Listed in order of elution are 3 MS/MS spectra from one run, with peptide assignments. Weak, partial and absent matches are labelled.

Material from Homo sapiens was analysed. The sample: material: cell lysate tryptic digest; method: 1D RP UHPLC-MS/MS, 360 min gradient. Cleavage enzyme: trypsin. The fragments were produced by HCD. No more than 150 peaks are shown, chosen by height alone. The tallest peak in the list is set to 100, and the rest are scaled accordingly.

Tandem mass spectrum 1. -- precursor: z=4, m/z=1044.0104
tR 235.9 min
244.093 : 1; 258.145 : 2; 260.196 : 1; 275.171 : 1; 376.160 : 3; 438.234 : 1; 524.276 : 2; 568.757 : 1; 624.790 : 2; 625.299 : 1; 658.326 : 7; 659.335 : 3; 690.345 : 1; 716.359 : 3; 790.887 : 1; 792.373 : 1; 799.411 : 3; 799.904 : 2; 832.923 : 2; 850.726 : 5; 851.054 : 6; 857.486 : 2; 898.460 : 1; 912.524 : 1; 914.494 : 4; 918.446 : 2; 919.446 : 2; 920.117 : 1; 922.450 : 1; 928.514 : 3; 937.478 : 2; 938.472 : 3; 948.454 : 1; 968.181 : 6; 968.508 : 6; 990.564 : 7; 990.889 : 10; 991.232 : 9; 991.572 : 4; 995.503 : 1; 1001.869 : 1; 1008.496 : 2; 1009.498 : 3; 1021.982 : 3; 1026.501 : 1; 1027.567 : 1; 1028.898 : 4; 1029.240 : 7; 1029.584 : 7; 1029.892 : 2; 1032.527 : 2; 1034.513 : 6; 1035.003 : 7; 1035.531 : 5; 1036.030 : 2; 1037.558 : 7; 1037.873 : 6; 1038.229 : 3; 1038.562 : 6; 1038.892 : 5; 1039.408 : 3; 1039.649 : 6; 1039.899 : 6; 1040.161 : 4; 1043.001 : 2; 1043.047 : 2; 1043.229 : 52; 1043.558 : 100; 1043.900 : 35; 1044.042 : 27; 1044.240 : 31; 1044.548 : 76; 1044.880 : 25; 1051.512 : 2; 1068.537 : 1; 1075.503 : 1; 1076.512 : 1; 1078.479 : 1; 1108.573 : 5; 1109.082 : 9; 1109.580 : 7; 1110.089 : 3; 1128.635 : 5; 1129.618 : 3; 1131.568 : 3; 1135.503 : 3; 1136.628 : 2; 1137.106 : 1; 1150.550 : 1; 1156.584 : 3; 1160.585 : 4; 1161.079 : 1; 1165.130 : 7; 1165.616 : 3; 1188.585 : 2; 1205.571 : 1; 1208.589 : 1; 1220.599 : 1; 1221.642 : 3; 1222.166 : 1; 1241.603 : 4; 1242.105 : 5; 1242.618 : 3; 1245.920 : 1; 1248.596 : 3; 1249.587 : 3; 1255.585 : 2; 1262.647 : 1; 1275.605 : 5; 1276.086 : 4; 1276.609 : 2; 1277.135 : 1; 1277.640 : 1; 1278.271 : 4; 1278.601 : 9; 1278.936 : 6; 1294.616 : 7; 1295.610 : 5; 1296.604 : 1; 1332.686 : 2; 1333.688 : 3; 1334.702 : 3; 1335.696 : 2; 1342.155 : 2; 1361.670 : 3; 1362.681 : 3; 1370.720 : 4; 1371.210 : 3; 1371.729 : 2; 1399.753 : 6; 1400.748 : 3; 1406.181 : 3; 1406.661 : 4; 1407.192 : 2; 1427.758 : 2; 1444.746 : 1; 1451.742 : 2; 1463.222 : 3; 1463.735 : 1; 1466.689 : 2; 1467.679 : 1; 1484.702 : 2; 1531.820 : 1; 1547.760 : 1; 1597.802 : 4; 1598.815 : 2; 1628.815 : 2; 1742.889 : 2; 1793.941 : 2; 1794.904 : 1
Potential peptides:
1) RSGSGVNPYC[+57.0215]GLIEEAYGLDKIEFLQSHENQEIYQK at M+1, probability 0.75
2) RSGSGVNPYC[+57.0215]GLIEEAYGLDKIEFLQ[+0.9840]SHENQEIYQK, probability 0.15
Deamidation and a 13C precursor both add about 1 Da.
Observed mass: 4172.012 Da (M+1 peak)
Matched peaks, taking the likeliest candidate:
275.171	y2
438.234	y3
922.450	y7
1051.512	y8
1188.585	y9
1275.605	y10
1131.568	y18(2+)
1241.603	y20(2+)
1277.135	y21(2+)
1406.181	y23(2+)
1547.760	y26(2+)
658.326	b7
918.446	b9
1078.479	b10
1135.503	b11
1248.596	b12
624.790	b12(2+)
1361.670	b13
995.503	b27(3+)
258.145	y2-17
1008.496	y16-18(2+)
659.335	b7+i
919.446	b9+i
1242.105	y20(2+)+i
1276.609	y10+i
1277.640	y21(2+)+i
1362.681	b13+i

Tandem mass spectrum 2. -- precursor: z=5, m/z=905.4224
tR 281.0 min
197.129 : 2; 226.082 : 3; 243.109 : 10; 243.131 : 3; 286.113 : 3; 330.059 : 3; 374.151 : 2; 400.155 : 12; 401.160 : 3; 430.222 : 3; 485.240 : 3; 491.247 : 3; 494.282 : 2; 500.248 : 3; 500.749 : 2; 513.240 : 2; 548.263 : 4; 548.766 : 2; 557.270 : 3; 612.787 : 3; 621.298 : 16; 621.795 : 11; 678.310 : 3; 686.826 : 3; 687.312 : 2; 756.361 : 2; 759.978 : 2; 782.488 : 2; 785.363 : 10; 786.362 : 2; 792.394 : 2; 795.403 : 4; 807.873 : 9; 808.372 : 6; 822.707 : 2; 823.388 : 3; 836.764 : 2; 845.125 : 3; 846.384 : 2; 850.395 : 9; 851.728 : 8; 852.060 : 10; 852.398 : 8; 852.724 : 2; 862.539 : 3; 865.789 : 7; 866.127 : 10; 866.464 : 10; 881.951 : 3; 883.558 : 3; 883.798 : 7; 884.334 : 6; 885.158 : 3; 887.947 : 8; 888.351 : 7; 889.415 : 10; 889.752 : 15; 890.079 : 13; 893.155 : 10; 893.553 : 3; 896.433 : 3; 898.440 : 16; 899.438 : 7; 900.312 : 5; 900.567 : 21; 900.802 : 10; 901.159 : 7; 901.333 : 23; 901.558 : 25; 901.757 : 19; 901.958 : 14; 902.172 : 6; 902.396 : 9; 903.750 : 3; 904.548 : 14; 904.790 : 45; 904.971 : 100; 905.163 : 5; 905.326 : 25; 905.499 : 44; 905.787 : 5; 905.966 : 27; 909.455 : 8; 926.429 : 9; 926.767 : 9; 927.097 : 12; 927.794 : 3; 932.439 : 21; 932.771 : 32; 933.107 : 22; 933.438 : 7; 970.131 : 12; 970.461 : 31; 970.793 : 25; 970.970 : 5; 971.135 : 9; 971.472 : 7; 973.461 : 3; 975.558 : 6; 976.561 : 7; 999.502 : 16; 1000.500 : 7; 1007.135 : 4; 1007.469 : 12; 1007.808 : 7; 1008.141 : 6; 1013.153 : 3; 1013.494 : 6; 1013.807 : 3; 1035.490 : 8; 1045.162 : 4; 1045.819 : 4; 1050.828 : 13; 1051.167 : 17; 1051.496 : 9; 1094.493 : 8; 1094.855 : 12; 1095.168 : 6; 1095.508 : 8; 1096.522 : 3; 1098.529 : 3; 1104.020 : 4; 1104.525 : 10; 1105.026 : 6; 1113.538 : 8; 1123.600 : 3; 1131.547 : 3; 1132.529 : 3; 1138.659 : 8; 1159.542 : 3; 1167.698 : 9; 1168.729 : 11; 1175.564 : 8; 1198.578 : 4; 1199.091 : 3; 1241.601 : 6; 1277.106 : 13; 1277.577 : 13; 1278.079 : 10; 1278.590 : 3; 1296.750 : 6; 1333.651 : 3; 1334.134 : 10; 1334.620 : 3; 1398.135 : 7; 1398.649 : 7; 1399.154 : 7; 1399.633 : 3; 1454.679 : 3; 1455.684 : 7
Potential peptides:
1) C[+57.0215]LRPEELTNQMNQIEISMQ[+0.9840]HEQLEESFQELVEDYRR, probability 0.45
2) C[+57.0215]LRPEELTNQMNQIEISMQHEQLEESFQELVEDYRR at M+1, probability 0.40
Observed mass: 4522.076 Da
Matched peaks, taking the likeliest candidate:
494.282	y3
850.395	y13(2+)
1035.490	y16(2+)
1104.020	y17(2+)
1277.577	y20(2+)
1334.134	y21(2+)
970.461	y23(3+)
1013.153	y24(3+)
1094.855	y26(3+)
430.222	b3
785.363	b6
898.440	b7
999.502	b8
500.248	b8(2+)
1113.538	b9
557.270	b9(2+)
1241.601	b10
621.298	b10(2+)
686.826	b11(2+)
807.873	b13(2+)
1094.493	b18(2+)
1159.542	y18-18(2+)
491.247	b8-18(2+)
548.263	b9-18(2+)
612.787	b10-17(2+)
678.310	b11-17(2+)
374.151	int. NQM
500.749	b8(2+)+i
548.766	b9-18(2+)+i
621.795	b10(2+)+i
786.362	b6+i
808.372	b13(2+)+i
899.438	b7+i
970.793	y23(3+)+i
971.135	y23(3+)+2i
971.472	y23(3+)+3i
1000.500	b8+i
1013.494	y24(3+)+i
1278.079	y20(2+)+i
1278.590	y20(2+)+2i

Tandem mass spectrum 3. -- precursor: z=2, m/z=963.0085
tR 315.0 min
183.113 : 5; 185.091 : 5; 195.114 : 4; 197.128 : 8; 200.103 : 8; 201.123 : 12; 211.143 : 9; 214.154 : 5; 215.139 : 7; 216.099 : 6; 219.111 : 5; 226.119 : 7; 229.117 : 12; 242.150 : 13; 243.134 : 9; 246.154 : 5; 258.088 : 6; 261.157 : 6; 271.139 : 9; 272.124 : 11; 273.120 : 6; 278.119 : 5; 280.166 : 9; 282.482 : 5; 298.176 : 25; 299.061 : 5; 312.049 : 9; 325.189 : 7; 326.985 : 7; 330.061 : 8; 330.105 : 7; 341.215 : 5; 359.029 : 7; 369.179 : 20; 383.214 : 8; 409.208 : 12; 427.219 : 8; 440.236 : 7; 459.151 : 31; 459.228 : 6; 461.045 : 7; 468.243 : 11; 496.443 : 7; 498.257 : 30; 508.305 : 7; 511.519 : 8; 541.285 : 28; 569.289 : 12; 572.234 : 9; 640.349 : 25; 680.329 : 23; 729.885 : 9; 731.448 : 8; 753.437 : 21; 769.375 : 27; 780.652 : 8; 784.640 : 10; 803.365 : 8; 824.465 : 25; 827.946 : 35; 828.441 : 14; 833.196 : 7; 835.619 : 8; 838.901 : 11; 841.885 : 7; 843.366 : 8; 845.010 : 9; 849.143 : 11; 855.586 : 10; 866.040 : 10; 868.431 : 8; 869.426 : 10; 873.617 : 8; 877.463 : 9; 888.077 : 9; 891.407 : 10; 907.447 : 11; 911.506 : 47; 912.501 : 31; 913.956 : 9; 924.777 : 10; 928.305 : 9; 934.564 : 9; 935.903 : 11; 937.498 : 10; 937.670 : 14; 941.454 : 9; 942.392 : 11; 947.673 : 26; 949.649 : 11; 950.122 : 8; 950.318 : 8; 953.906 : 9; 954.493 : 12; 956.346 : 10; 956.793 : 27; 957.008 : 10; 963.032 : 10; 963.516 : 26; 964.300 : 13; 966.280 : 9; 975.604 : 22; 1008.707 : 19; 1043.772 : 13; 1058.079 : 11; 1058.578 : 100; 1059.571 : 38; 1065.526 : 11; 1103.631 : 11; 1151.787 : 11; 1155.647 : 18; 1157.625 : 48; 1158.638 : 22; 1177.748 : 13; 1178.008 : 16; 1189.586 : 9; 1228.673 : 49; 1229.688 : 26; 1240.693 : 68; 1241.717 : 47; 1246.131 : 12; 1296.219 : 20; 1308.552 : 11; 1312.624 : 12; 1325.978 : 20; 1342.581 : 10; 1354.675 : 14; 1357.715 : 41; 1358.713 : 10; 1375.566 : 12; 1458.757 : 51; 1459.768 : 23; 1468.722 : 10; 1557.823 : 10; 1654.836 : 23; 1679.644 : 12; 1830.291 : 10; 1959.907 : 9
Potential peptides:
1) [+42.0106]-DLPVTEAVFSALVTGHAR, probability 0.99
Observed mass: 1924.002 Da
Matched peaks:
246.154	y2
383.214	y3
440.236	y4
541.285	y5
640.349	y6
753.437	y7
824.465	y8
911.506	y9
1058.578	y10
1157.625	y11
1228.673	y12
1357.715	y13
1458.757	y14
729.885	y14(2+)
1557.823	y15
827.946	y16(2+)
243.134	a2
954.493	p-17(2+)
280.166	int. PVT-18
298.176	int. PVT
427.219	int. PVTE
498.257	int. PVTEA
828.441	y16(2+)+i
912.501	y9+i
1358.713	y13+i
1459.768	y14+i